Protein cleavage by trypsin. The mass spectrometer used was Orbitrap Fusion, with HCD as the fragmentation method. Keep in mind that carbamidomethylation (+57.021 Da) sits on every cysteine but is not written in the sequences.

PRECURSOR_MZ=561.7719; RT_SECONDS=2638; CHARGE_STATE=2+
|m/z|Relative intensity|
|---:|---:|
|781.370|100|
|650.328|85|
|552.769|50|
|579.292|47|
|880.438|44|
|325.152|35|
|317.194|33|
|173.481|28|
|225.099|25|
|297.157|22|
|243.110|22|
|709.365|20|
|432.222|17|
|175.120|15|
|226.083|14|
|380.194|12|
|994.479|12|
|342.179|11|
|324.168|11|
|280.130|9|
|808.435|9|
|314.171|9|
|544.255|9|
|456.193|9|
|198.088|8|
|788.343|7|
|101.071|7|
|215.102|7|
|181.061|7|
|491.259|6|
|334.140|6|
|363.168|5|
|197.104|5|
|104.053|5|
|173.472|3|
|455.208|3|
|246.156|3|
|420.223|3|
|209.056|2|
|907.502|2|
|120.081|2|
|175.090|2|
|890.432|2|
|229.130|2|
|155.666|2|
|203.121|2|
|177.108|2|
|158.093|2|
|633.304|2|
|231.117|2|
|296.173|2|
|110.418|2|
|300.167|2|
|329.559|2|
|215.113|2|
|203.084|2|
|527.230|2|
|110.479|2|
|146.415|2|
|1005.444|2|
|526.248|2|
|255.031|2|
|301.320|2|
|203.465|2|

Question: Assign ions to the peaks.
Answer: 175.12 -> y1 +R, 246.16 -> y2 +A, 317.19 -> y3 +A, 432.22 -> y4 +D, 579.29 -> y5 +F, 650.33 -> y6 +A, 781.37 -> y7 +M, 880.44 -> y8 +V, 994.48 -> y9 +N, 243.11 -> b2 +QN, 342.18 -> b3 +V, 544.26 -> b5 +MA, 158.09 -> y1-17, 229.13 -> y2-17, 300.17 -> y3-17, 633.30 -> y6-17, 225.10 -> b2-18, 226.08 -> b2-17, 324.17 -> b3-18, 325.15 -> b3-17, 455.21 -> b4-18, 456.19 -> b4-17, 526.25 -> b5-18, 527.23 -> b5-17, 788.34 -> b7-18, 101.07 -> a1, 215.11 -> a2, 552.77 -> prec-18^2, 175.09 -> internal MA-28, 203.08 -> internal MA, 203.12 -> internal VM-28, 231.12 -> internal VM, 334.14 -> internal AFD, 104.05 -> imm M, 120.08 -> imm F

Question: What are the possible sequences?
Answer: QNVMAFDAAR (confidence 99%)
Probable co-eluting peptide: VDVVFAAASSR, charge 2, m/z 561.30; its peaks: 215.10 -> b2, 314.17 -> b3, 420.22 -> y4, 491.26 -> y5, 709.37 -> y7, 808.44 -> y8, 907.50 -> y9